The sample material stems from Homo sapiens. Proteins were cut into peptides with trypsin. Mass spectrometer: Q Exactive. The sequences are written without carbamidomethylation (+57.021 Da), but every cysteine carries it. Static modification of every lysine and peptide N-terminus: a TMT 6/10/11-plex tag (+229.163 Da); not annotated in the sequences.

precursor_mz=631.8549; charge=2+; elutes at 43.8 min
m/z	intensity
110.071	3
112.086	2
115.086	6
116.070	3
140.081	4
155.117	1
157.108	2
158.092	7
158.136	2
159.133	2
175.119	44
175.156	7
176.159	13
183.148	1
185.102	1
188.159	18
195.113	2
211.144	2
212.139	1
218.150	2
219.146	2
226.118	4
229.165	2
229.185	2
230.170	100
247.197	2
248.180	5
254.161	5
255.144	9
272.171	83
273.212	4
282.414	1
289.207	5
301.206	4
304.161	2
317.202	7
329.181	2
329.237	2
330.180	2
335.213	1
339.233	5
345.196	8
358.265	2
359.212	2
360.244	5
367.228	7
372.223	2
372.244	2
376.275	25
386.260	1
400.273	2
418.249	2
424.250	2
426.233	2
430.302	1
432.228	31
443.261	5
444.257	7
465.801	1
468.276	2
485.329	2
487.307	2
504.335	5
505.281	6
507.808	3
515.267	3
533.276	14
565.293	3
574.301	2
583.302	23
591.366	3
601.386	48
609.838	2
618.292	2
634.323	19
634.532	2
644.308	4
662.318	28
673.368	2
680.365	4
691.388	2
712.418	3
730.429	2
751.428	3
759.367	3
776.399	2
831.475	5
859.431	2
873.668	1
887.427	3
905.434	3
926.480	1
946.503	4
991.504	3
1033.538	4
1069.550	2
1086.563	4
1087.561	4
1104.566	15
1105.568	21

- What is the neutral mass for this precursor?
  It comes to 1261.695 Da, via (m/z − 1.00728) × 2.

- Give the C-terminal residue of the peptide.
  The residue is lysine (K).

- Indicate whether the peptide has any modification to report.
  No reportable modification.

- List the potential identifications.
  - SDTEPQK (0.99)

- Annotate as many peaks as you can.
  intact tag at 230.170 | a1 at 289.207 | b1 at 317.202 | y1-H2O at 358.265 | y1 at 376.275 | b2 at 432.228 | y2-NH3 at 487.307 | y2 at 504.335 | a3 at 505.281 | b3-H2O at 515.267 | b3 at 533.276 | y3 at 601.386 | a4 at 634.323 | b4-H2O at 644.308 | b4 at 662.318 | y4-H2O at 712.418 | y4 at 730.429 | b5 at 759.367 | y5 at 831.475 | a6 at 859.431 | b6 at 887.427 | y6 at 946.503

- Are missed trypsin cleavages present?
  It has none.